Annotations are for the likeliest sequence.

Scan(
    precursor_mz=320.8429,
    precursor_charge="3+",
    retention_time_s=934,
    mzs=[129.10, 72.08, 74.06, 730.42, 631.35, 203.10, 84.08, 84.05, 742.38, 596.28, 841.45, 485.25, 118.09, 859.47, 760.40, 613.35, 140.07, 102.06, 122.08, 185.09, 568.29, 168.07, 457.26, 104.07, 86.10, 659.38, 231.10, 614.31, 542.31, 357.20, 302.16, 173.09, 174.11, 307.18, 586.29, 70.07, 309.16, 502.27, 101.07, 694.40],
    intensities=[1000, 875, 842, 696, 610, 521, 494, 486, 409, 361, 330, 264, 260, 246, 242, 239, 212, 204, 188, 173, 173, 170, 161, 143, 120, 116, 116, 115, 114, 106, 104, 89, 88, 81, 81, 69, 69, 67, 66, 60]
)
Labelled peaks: [(72.08, "imm(V)"), (74.06, "a_1"), (84.05, "imm(E-H2O)"), (84.08, "imm(K-NH3)"), (102.06, "imm(E)"), (118.09, "y_1"), (203.10, "a_2"), (231.10, "b_2"), (357.20, "y_7-NH3++"), (659.38, "y_6"), (730.42, "y_7"), (841.45, "y_8-H2O"), (859.47, "y_8")]
Proposed peptide: TEAERGAKV
Assignment confidence: almost certain
Modified residues: none
Precursor mass error: +3.4 ppm
Explained intensity: 49%
Bonds covered: 4 of 8
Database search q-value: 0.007
From protein: CDP-diacylglycerol--glycerol-3-phosphate 3-phosphatidyltransferase, mitochondrial (PGS1, Q32NB8)
Location: 374-382
Order not fixed by the main ion series: E4-K8

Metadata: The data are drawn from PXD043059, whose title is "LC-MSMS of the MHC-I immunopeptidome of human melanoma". The biological material was derived from Homo sapiens. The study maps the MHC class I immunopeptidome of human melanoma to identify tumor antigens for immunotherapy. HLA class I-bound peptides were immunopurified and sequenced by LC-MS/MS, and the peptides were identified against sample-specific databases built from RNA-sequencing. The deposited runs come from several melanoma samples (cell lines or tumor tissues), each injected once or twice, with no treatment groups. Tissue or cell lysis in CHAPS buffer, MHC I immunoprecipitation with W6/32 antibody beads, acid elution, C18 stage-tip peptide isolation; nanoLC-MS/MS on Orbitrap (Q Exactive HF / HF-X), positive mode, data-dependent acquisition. Sample details: extract: MHC class I immunoprecipitated peptides. There was no protease digestion in this experiment.